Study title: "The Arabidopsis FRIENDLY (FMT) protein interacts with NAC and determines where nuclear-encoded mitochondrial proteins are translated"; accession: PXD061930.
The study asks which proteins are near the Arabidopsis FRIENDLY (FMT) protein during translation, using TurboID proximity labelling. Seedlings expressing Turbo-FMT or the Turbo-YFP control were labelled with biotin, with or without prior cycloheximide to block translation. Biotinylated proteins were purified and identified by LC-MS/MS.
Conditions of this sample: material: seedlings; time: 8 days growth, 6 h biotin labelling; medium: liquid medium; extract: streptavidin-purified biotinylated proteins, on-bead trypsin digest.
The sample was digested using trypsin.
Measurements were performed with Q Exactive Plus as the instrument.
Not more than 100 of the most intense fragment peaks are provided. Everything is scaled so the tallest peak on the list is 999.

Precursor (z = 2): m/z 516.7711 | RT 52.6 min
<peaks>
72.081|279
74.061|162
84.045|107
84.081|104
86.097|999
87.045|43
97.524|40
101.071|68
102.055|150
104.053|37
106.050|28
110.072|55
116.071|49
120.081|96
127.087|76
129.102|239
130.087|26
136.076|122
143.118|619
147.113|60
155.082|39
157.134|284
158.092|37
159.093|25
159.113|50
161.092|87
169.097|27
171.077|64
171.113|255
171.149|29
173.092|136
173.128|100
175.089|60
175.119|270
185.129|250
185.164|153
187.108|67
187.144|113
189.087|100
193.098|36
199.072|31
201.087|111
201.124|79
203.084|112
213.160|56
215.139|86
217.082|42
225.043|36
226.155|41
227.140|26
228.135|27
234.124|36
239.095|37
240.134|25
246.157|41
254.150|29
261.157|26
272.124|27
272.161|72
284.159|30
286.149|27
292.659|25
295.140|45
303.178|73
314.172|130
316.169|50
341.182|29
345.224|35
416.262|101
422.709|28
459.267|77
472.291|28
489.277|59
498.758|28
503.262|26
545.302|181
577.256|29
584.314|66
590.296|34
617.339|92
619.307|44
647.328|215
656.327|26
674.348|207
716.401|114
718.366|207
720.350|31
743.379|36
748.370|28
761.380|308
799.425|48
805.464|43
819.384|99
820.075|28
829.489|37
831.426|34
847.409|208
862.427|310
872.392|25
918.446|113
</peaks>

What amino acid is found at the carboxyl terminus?
Arginine [R].

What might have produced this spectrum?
{"GLTSEELQR": "high, 99%"}

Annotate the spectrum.
74.061: imm(T), 84.045: imm(E-H2O), 86.097: imm(L/I), 101.071: imm(Q), 102.055: imm(E), 143.118: a2, 158.092: y1-NH3, 171.113: b2, 175.119: y1, 254.150: b3-H2O, 272.161: b3, 286.149: y2-NH3, 303.178: y2, 341.182: b4-H2O, 416.262: y3, 422.709: y7-H2O++, 545.302: y4, 674.348: y5, 761.380: y6, 862.427: y7

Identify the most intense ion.
m/z: 86.097 | Ion: imm(L/I) | Description: the immonium ion of leucine or isoleucine